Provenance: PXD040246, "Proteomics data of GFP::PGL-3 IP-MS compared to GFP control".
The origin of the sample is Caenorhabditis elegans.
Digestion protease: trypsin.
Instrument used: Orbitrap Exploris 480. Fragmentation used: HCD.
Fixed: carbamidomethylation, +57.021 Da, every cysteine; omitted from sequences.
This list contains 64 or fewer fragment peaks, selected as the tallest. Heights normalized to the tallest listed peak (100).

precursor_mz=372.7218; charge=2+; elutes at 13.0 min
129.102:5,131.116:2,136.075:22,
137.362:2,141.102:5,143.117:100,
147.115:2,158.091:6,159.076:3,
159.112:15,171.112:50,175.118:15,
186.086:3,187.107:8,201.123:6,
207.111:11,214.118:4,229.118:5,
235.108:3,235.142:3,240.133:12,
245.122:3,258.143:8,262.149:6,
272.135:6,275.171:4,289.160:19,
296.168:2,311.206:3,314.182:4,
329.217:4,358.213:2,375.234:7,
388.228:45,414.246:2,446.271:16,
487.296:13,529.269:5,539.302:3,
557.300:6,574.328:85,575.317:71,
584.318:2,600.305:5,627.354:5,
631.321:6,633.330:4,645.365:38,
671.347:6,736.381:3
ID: VASVVGGR
Posterior probability: 99%
Formula: C31H57N11O10; Calculated monoisotopic mass: 743.4290 Da; Precursor mass error: +0.1 ppm; Matched intensity: 66%; Source protein: UBX domain-containing protein 6 (ubxn-6, Q8WTJ4); Location: 215-222; Taxon: Caenorhabditis elegans; Order taken from the database: none
Assigned peaks: 143.117 (a2), 574.328 (y6), 171.112 (b2), 388.228 (y4), 645.365 (y7), 289.160 (y3), 159.112 (SV-CO internal), 175.118 (y1), 487.296 (y5), 240.133 (b3-H2O), 187.107 (SV internal), 258.143 (b3), 557.300 (y6-NH3), 158.091 (y1-NH3), 272.135 (y3-NH3), 627.354 (y7-H2O), 314.182 (y7-H2O++), 214.118 (VGG internal), 159.076 (AS internal)